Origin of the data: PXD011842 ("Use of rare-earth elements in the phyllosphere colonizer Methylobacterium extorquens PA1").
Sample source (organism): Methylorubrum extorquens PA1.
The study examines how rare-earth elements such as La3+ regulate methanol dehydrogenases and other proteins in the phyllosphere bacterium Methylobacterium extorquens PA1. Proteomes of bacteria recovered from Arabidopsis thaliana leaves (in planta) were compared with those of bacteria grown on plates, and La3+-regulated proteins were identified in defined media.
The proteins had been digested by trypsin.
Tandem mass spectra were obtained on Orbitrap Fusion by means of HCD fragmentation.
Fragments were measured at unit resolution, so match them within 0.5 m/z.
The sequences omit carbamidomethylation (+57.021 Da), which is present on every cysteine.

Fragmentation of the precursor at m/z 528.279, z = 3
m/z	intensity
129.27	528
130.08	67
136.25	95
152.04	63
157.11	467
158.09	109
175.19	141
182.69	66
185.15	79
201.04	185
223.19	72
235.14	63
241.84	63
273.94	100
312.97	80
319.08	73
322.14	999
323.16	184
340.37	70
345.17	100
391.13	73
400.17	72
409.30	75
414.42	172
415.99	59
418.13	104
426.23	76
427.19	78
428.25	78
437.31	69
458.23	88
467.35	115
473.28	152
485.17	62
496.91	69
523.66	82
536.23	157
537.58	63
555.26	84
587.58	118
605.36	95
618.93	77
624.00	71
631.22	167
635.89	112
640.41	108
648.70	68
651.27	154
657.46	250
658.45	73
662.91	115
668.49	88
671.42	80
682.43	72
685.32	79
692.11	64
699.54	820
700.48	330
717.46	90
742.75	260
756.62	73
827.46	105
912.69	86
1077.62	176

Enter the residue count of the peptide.
Its length is 13 residues.

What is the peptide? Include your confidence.
AIKDNDVKYVDFR
Probability: 99%

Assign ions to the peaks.
* 136.25 = Imm-Y
* 175.19 = y1+
* 185.15 = b2+
* 322.14 = y2+
* 414.42 = y6++
* 437.31 = y3+
* 536.23 = y4+
* 631.22 = b11++
* 635.89 = y10++
* 657.46 = b6+
* 658.45 = b6+ iso1
* 682.43 = y5-NH3+
* 699.54 = y5+
* 700.48 = y5+ iso1
* 827.46 = y6+

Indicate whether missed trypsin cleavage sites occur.
The number of missed sites is 2: after K3 and K8.

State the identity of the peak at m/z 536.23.
Peak m/z 536.23 -> y4+: the last 4 residues (VDFR), charge 1+.

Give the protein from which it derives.
Glutamine synthetase (glnA, A0A1S1P5A7), residues 10 to 22.

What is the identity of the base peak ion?
For m/z 322.14, the assignment is y2+: the last 2 residues (FR), charge 1+.